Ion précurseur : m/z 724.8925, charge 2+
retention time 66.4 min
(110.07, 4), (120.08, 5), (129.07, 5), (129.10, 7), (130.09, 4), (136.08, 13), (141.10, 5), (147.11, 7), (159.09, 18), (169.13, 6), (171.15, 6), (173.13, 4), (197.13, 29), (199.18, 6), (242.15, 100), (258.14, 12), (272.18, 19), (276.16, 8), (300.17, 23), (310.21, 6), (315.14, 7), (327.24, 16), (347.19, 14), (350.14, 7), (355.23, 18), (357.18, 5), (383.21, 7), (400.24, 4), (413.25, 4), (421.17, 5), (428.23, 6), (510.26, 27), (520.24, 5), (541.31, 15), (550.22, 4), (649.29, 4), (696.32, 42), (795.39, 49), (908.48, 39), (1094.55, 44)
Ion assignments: 147.11 y1 | 276.16 y2 | 347.19 y3 | 510.26 y4 | 696.32 y6 | 795.39 y7 | 908.48 y8 | 1094.55 y9 | 129.07 b2 | 242.15 b3 | 355.23 b4 | 541.31 b5 | 129.10 y1-H2O | 130.09 y1-NH3 | 258.14 y2-H2O | 327.24 a4 | 272.18 internal-IW-CO | 300.17 internal-IW | 350.14 internal-GEY | 413.25 internal-LIW | 136.08 Imm-Y | 159.09 Imm-W
Peptide candidates: {"GALIWIVGEYAEK": 0.99}
Modified residues: none
Theoretical neutral mass: 1447.7711 Da
Error: -0.5 ppm
Share of listed intensity explained: 81%
Bonds covered: 10 of 12
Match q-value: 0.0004
Protein's organism: Sordaria macrospora

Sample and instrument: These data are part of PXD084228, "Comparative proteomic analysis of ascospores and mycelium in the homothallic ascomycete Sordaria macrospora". The sample was sourced from Sordaria macrospora. Sample conditions: genotype: wild type; medium: SWG medium. Protease used: trypsin. The mass spectrometer used was Q Exactive HF, with HCD as the fragmentation method.